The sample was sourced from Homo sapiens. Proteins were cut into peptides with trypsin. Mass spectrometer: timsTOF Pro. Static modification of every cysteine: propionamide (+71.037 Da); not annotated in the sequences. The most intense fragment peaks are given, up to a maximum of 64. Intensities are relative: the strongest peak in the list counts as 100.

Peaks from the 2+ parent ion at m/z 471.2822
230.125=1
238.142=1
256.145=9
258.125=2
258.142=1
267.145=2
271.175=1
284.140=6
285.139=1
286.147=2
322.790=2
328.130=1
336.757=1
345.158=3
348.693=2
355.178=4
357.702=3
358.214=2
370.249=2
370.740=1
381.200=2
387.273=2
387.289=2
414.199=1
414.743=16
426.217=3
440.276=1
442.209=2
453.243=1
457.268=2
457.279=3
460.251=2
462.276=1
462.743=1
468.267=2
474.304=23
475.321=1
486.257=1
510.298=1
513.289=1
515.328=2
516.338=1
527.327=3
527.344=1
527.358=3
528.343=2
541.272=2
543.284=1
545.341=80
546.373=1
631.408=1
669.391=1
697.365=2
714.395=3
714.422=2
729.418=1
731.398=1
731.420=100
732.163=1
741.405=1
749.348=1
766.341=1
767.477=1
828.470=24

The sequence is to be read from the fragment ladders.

The neutral mass calculated from the precursor m/z 471.2822 and charge 2+ is 940.550 Da.

y ladder, starting at 19.018 for water plus a proton, read from the C-terminus:
y? 387.273: +368.255 = an unresolved gap
y? 474.304: +87.031 = S
y? 545.341: +71.037 = A
y? 731.420: +186.079 = W
y? 828.470: +97.050 = P
Delta (MH+ - last y): 113.09 = L/I

These steps get as far as LPWAS{368.255}, leaving the gaps open. I and L are not distinguished.

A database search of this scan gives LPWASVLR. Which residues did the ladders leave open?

368.255: VLR, 368.254 by calculation
Total: 940.549 Da calculated, 940.550 Da from the precursor.

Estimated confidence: 0.99
Labelled peaks:
| m/z | ion |
|---|---|
| 256.145 | internal-PW-CO |
| 258.125 | internal-WA |
| 271.175 | y2-NH3 |
| 284.140 | internal-PW |
| 345.158 | internal-WAS |
| 355.178 | internal-PWA |
| 357.702 | y6-NH3(2+) |
| 370.249 | y3-NH3 |
| 387.273 | y3 |
| 414.743 | y7(2+) |
| 442.209 | internal-PWAS |
| 457.279 | y4-NH3 |
| 462.276 | p-H2O(2+) |
| 468.267 | b4 |
| 474.304 | y4 |
| 527.327 | y5-H2O |
| 545.341 | y5 |
| 714.395 | y6-NH3 |
| 731.420 | y6 |
| 828.470 | y7 |